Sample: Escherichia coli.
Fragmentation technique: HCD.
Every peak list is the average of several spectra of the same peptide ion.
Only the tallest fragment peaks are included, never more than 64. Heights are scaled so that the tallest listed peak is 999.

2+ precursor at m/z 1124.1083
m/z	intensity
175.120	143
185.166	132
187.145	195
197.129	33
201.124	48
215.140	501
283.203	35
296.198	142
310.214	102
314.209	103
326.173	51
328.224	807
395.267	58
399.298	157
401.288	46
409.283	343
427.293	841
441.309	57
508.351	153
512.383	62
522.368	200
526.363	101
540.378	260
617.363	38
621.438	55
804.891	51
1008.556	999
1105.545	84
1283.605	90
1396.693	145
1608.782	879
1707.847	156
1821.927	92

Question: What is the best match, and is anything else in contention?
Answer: TILVIVPDIC[Carbamidomethyl]DPFFSEIIR
Confidence in the match: very strong

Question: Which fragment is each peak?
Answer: 175.120 is y1; 401.288 is y3; 617.363 is y5; 1008.556 is y8; 1283.605 is y10; 1396.693 is y11; 1608.782 is y13; 804.891 is y13^2+; 1707.847 is y14; 215.140 is b2; 328.224 is b3; 427.293 is b4; 540.378 is b5; 197.129 is b2-H2O; 310.214 is b3-H2O; 409.283 is b4-H2O; 522.368 is b5-H2O; 621.438 is b6-H2O; 187.145 is a2; 399.298 is a4; 512.383 is a5; 326.173 is internal PDI

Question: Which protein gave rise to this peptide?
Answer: HTH-type transcriptional repressor CytR (cytR, P0ACN7), residues 69 to 87.

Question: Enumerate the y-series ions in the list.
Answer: y1, y3, y5, y8, y10, y11, y13 and y14.

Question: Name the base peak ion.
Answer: m/z 1008.556 represents y8, namely the last 8 residues (PFFSEIIR), charge 1+.

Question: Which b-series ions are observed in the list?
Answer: b2, b3, b4 and b5.